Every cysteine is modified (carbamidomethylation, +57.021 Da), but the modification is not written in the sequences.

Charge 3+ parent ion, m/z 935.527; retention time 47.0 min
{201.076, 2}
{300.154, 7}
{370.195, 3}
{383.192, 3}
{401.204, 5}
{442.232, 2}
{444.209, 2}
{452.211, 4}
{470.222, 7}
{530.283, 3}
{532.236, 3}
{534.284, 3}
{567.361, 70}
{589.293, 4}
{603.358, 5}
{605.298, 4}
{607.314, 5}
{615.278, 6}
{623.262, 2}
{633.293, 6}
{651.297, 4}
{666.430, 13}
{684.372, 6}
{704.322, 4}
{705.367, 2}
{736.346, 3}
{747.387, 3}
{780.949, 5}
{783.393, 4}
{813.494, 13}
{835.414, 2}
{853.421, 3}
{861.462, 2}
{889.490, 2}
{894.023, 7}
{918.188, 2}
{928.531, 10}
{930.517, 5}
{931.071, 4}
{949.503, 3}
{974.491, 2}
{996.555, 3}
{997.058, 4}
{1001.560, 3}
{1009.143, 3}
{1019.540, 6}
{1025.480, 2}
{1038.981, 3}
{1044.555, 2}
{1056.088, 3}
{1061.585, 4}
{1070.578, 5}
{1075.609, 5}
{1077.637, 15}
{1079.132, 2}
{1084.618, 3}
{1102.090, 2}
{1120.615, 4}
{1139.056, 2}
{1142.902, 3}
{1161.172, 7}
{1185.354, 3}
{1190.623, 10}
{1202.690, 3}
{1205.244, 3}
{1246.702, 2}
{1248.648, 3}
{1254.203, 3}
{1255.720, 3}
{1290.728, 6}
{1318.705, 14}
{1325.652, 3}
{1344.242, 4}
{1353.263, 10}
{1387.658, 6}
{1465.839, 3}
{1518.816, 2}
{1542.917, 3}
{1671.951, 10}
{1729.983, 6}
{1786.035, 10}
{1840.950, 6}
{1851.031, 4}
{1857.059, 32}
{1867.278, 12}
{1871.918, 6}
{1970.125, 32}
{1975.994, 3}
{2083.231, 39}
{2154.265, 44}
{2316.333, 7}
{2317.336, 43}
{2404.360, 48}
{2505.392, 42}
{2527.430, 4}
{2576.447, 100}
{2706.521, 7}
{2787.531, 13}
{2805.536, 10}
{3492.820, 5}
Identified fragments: 300.154 [b3+] | 383.192 [b4-H2O+] | 401.204 [b4+] | 470.222 [b5-H2O+] | 567.361 [y5+] | 633.293 [b6-H2O+] | 651.297 [b6+] | 666.430 [y6+] | 704.322 [b7-H2O+] | 813.494 [y7+] | 835.414 [b8+] | 928.531 [y8+] | 930.517 [b17-NH3++] | 996.555 [b18++] | 997.058 [b18++ 13C] | 1019.540 [b10+] | 1075.609 [y9+] | 1077.637 [y19++] | 1190.623 [y10+] | 1202.690 [y21++] | 1318.705 [y11+] | 1344.242 [y24-H2O++] | 1353.263 [y24++] | 1729.983 [b16+] | 1786.035 [y15+] | 1857.059 [y16+] | 1970.125 [y17+] | 2083.231 [y18+] | 2154.265 [y19+] | 2317.336 [y20+] | 2404.360 [y21+] | 2505.392 [y22+] | 2576.447 [y23+]
Putative peptide: VEATSYALLALLQLKDFDFVPPVVR (almost certain)
Chemical formula: C133H210N30O36 | Theoretical neutral mass: 2803.5524 Da | Cleavages seen: 17 of 24 | Protein match: Complement C3 (C3, P01024) | Protein positions: 1230-1254 | Species: Homo sapiens | Order not shown by the fragments: L11-L14, P21-R25

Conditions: Sample species: Homo sapiens. Proteolytic enzyme: trypsin. Measured on maXis.